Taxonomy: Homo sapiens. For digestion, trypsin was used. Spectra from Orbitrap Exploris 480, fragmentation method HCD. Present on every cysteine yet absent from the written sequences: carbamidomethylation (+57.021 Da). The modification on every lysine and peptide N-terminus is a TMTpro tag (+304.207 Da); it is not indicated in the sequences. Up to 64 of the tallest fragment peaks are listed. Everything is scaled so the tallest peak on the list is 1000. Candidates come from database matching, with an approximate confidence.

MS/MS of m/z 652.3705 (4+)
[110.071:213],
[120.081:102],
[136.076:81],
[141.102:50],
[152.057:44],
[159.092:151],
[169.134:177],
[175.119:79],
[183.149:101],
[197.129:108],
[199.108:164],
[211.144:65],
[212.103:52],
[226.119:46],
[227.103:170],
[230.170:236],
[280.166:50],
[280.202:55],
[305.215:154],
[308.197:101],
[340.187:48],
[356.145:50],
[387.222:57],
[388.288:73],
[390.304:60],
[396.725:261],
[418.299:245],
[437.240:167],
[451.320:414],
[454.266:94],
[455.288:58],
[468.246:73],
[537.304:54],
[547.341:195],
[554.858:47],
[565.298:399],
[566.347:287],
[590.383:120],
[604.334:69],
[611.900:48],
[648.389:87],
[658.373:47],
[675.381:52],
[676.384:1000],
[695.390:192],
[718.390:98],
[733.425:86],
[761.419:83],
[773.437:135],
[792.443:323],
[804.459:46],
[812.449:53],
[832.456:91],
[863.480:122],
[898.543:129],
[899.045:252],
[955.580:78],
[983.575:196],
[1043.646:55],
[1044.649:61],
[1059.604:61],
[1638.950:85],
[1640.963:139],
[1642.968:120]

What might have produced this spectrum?
1) IEEPPIPPLEQPVAPEDK, near certain, 99%

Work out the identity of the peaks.
169.13 int(PV-CO)
183.15 int(PI-CO)
197.13 int(PV)
199.11 int(EP-CO)
211.14 int(PI)
226.12 int(QP)
227.10 int(EP)
305.22 intact tag
308.20 int(PPI)
340.19 int(PLE)
356.15 int(EEP)
390.30 a_1
396.73 y_4²⁺
418.30 b_1
437.24 int(EPPI)
451.32 y_1
468.25 int(PLEQ)
547.34 b_2
565.30 int(PPLEQ)
566.35 y_2
648.39 a_3
658.37 b_3-H2O
676.38 b_3
695.39 y_3
773.44 b_4
792.44 y_4
812.45 y_12²⁺
863.48 y_5
955.58 a_6
983.58 b_6
1059.60 y_7

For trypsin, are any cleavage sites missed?
No missed cleavages.

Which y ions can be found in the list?
y1, y2, y3, y4, y5, y7 and y12.